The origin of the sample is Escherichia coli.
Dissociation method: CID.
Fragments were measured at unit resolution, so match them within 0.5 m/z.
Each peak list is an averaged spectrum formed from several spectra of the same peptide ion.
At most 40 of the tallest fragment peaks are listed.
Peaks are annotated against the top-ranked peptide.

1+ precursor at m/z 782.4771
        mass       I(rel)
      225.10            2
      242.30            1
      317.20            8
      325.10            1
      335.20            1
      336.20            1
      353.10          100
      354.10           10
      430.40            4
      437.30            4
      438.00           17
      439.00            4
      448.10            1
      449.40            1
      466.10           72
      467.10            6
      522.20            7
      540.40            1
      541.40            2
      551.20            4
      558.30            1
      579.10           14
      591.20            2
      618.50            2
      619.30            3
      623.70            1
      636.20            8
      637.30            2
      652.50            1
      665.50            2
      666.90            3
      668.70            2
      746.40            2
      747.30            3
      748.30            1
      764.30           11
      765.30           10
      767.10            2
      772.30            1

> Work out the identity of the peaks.
b3 353.10
b4 466.10
a4 438.00
b5 579.10
parent-H2O 764.30
b3 13C 354.10
b4 13C 467.10

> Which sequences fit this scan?
#1 Q(-17.03)LQLIGK | very strong